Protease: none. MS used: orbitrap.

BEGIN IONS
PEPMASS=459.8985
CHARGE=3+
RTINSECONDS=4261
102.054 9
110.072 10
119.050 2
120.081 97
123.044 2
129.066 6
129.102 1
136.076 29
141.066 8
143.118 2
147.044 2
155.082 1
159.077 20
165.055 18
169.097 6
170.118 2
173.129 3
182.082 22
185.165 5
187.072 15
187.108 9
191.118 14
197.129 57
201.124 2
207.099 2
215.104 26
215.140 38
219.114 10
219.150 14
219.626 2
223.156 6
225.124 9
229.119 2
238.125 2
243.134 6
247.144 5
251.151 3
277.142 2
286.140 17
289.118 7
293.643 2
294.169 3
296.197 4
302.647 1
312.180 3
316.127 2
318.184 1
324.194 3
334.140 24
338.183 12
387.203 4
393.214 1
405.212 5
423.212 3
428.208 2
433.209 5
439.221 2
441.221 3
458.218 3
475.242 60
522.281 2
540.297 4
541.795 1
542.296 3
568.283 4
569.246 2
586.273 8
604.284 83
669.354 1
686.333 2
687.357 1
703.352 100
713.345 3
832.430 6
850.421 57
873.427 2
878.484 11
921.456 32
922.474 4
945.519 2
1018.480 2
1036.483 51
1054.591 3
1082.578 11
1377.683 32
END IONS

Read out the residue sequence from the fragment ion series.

The precursor's neutral mass is 1376.674 Da, given m/z 459.8985 and charge 3+.

Series: y; read from: C-terminus; start: water plus a proton (19.018):
y1 182.082: +163.064 = Y
y2 338.183: +156.101 = R
y3 475.242: +137.059 = H
y4 604.284: +129.042 = E
y5 703.352: +99.068 = V
y6 850.421: +147.069 = F
y7 921.456: +71.035 = A
y8 1036.483: +115.027 = D
How far from the last y ion to MH+? 341.20 = an unassigned stretch

Combined: <341.20>DAFVEHRY. These steps give only the mass of each gap.

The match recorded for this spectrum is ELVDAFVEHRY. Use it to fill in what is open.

341.20 = ELV (calculated 341.195)
The peptide's calculated mass is 1376.672 Da.

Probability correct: 99%
Ions assigned: a1 = 102.054, H immonium = 110.072, F immonium = 120.081, Y immonium = 136.076, internal DA-CO = 159.077, y1 = 182.082, internal DA = 187.072, internal VD-CO = 187.108, internal AF-CO = 191.118, internal VE-CO = 201.124, internal VD = 215.104, a2 = 215.140, internal AF = 219.114, internal FV-CO = 219.150, b2-H2O = 225.124, internal VE = 229.119, y3++ = 238.125, b2 = 243.134, internal FV = 247.144, internal VDA = 286.140, y4-H2O++ = 293.643, internal HR = 294.169, y4++ = 302.647, internal AFV = 318.184, b3-H2O = 324.194, internal DAF = 334.140, y2 = 338.183, internal EHR = 423.212, internal VDAF = 433.209, b4-H2O = 439.221, y3-NH3 = 458.218, y3 = 475.242, internal VEHR = 522.281, y9++ = 568.283, y4-H2O = 586.273, y4 = 604.284, y5-NH3 = 686.333, y5 = 703.352, y6 = 850.421, y7 = 921.456, y8-H2O = 1018.480, y8 = 1036.483, parent = 1377.683